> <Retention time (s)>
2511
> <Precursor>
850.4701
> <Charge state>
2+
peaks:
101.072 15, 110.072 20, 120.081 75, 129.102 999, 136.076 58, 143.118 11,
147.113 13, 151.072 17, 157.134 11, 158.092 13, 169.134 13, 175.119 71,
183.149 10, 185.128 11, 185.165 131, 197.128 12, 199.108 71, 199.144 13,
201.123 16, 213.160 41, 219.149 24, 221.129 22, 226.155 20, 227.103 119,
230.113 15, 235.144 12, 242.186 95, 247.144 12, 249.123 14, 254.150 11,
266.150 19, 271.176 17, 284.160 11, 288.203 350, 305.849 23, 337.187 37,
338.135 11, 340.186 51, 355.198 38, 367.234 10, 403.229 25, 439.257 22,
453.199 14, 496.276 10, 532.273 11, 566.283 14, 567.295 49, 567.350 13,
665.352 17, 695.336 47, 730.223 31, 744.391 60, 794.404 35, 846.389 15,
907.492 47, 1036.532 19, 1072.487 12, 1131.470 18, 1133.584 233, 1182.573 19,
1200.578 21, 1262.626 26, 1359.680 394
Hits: {"VLKPEPELVYEDLR": "secure, 99%"}
Calculated monoisotopic mass: 1698.9192 Da
Precursor error: +3.8 ppm
Explained intensity: 58%
Bonds covered: 12 of 13
From protein: Polymeric immunoglobulin receptor (PIGR, P01833)
Observed mass: 1698.926 Da
Residues whose order the peaks leave open: V1-L2
Assigned peaks:
* 136.076 = imm(Y)
* 158.092 = y1-NH3
* 175.119 = y1
* 185.165 = a2
* 199.108 = int PE-CO
* 213.160 = b2
* 226.155 = int KP
* 227.103 = int PE
* 242.186 = int LK
* 271.176 = y2-NH3
* 288.203 = y2
* 337.187 = int KPE-H2O
* 340.186 = int PEL
* 355.198 = int KPE
* 403.229 = y3
* 439.257 = int PELV
* 453.199 = int PEPE
* 532.273 = y4
* 566.283 = int PEPEL
* 567.295 = y9(2+)
* 567.350 = b5
* 665.352 = int PEPELV
* 695.336 = y5
* 744.391 = y12(2+)
* 794.404 = y6
* 907.492 = y7
* 1036.532 = y8
* 1133.584 = y9
* 1262.626 = y10
* 1359.680 = y11

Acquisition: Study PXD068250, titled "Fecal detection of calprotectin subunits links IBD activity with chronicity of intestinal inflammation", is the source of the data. The sample originates from Homo sapiens. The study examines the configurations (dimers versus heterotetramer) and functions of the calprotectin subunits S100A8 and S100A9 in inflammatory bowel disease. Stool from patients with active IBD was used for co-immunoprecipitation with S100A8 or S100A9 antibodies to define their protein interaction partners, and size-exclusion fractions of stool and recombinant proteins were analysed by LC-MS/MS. Proteolysis: trypsin. Spectra were acquired by HCD fragmentation; the instrument was Orbitrap Eclipse.